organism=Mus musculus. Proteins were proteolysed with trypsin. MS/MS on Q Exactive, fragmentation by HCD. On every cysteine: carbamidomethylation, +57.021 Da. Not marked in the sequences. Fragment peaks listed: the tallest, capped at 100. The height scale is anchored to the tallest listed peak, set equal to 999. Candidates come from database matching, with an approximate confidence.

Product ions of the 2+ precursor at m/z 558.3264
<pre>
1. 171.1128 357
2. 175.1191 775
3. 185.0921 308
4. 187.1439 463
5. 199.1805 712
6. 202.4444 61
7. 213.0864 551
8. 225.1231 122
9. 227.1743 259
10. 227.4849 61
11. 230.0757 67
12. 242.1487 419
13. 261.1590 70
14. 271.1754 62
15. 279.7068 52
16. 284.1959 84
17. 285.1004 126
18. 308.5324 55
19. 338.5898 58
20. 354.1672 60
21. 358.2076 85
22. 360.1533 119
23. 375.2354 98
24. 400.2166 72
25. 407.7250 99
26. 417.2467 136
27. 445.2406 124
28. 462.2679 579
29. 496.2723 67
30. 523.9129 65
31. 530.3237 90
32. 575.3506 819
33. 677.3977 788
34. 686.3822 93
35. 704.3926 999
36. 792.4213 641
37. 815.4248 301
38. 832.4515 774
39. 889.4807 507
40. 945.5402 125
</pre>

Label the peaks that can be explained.
- 175.1191: y1
- 375.2354: y3
- 462.2679: y4
- 575.3506: y5
- 704.3926: y6
- 832.4515: y7
- 945.5402: y8
- 171.1128: b2
- 284.1959: b3
- 271.1754: y2-NH3
- 358.2076: y3-NH3
- 445.2406: y4-NH3
- 686.3822: y6-H2O
- 815.4248: y7-NH3
- 407.7250: y7-H2O^2
- 199.1805: int LL-CO
- 227.1743: int LL
- 242.1487: int LQ

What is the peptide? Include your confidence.
  GLLQELSSIR (0.99)